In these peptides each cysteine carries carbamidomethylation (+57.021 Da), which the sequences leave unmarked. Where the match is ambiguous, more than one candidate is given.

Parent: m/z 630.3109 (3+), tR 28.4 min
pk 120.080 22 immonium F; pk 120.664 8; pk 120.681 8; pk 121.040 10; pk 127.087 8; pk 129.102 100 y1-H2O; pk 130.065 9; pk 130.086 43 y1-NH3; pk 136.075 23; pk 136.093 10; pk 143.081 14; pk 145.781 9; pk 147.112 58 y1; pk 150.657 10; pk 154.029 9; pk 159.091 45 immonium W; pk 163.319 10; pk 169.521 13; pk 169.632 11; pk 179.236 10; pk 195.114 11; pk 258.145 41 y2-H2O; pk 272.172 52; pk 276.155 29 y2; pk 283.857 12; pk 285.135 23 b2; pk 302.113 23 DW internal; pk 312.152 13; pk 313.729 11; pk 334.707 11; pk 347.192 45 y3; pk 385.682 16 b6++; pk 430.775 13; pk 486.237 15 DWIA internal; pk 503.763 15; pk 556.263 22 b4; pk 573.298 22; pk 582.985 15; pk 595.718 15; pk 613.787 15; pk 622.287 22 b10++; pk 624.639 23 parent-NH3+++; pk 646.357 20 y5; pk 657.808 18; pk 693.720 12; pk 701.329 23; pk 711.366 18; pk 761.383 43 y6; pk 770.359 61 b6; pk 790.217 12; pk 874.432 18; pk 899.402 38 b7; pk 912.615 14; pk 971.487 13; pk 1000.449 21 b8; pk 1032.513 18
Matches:
1. FHRDVDETKDWIAEK (confident, 99%)
Chemical formula: C84H125N23O27 | Precursor mass error: -0.3 ppm | Intensity explained: 58% | Bond coverage: 10 of 14 | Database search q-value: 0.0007 | Neutral mass: 1887.911 Da | Stretches of unproven order: F1-H2, R3-D4, V5-D6, W11-I12

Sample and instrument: Proteins were cut into peptides with trypsin. Data acquired on Orbitrap Fusion.